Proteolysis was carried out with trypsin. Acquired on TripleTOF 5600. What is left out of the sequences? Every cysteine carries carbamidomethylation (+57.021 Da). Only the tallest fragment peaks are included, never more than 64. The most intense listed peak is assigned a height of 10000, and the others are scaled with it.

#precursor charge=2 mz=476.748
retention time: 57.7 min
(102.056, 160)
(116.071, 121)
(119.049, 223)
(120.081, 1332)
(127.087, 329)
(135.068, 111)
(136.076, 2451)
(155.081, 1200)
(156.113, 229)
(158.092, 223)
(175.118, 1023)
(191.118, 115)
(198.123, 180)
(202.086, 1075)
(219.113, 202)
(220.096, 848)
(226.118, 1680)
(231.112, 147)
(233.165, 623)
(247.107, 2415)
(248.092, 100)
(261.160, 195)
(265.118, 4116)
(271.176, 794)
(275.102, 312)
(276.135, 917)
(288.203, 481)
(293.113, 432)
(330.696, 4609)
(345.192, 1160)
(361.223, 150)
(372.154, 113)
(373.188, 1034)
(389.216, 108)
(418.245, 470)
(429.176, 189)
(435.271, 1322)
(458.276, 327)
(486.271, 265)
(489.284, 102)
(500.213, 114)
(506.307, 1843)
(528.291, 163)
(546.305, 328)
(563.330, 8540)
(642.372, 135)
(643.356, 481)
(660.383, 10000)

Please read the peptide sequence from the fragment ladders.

Taking the precursor at m/z 476.748 with its charge of 2+, we get a neutral mass of 951.481 Da.

y ladder (C-terminus first), start = water + proton (19.018):
y1 175.118: +156.100 = R
y2 288.203: +113.085 = L/I
y3 435.271: +147.068 = F
y4 506.307: +71.036 = A
y5 563.330: +57.023 = G
y6 660.383: +97.053 = P
Gap from the last y ion to MH+: 292.11 = a gap consistent with E + Y

What the steps support is [gap 292.11]PGAFLR; they leave the rest open. I and L are not distinguished.

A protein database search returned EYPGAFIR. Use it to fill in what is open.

Gap 292.11 -> EY (292.106)
Total: 951.481 Da calculated, 951.481 Da from the precursor.

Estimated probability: 99%
Assignments:
102.056  a1
120.081  F immonium
127.087  int. PG-CO
136.076  Y immonium
155.081  int. PG
158.092  y1-NH3
175.118  y1
191.118  int. AF-CO
219.113  int. AF
226.118  int. PGA
233.165  int. FI-CO
261.160  int. FI
265.118  a2
271.176  y2-NH3
275.102  b2-H2O
276.135  int. GAF
288.203  y2
293.113  b2
330.696  y6++
372.154  b3-H2O
373.188  int. PGAF
389.216  int. GAFI
418.245  y3-NH3
429.176  b4-H2O
435.271  y3
486.271  int. PGAFI
489.284  y4-NH3
500.213  b5-H2O
506.307  y4
546.305  y5-NH3
563.330  y5
643.356  y6-NH3
660.383  y6